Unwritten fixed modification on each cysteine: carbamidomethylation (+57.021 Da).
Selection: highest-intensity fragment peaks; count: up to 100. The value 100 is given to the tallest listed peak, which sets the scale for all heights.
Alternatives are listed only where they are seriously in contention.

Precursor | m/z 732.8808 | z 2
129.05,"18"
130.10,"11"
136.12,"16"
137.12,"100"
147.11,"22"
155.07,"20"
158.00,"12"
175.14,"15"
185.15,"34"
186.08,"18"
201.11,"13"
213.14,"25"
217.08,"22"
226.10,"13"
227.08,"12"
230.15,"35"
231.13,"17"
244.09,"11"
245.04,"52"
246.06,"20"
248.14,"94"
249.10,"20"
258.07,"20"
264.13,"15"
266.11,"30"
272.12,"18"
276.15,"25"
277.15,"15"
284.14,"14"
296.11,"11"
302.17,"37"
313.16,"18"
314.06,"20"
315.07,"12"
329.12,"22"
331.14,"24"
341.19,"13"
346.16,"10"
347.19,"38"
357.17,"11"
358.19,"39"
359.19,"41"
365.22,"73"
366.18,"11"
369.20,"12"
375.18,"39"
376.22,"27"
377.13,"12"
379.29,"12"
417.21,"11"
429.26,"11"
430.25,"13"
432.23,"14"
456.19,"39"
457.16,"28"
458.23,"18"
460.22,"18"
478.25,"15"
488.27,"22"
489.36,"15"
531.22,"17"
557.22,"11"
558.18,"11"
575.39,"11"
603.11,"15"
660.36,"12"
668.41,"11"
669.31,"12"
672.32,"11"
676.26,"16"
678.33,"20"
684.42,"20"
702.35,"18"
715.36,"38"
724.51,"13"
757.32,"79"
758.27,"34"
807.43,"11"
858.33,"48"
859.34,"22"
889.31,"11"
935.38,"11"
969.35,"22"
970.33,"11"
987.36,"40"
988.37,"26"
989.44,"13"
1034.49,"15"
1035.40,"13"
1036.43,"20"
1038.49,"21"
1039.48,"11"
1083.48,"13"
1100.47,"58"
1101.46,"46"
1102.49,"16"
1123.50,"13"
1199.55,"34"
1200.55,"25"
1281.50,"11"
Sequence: EK(+8.01)VIETPENDFK(+8.01)
Posterior probability: 99%
Modifications: a heavy SILAC label on K2 and a heavy SILAC label on K12
Monoisotopic mass: 1463.7479 Da
Intensity explained: 43%
Protein: Nuclear speckle splicing regulatory protein 1 (NSRP1, Q9H0G5)
Measured neutral mass: 1463.747 Da
Annotation: 137.12 [y1-H2O], 248.14 [b2-H2O], 757.32 [y6], 365.22 [b3], 1100.47 [y9], 858.33 [y7], 1101.46 [y9 13C], 987.36 [y8], 347.19 [b3-H2O], 302.17 [y2], 1199.55 [y10], 758.27 [y6 13C], 266.11 [b2], 988.37 [y8 13C], 1200.55 [y10 13C], 859.34 [y7 13C], 969.35 [y8-H2O], 155.07 [y1], 460.22 [b4-H2O], 531.22 [y4], 478.25 [b4], 284.14 [y2-H2O], 1083.48 [y9-NH3], 660.36 [y5], 379.29 [y6²⁺], 668.41 [y11²⁺], 970.33 [y8-H2O 13C], 366.18 [b3 13C], 417.21 [y3]

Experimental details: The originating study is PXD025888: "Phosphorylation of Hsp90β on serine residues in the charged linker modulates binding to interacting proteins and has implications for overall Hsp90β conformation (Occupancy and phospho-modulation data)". Sample organism: Homo sapiens. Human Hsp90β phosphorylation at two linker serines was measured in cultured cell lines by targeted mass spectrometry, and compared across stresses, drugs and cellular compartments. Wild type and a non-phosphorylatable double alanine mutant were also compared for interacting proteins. The data come from Orbitrap Fusion. Fragments were measured at unit resolution, so match them within 0.5 m/z.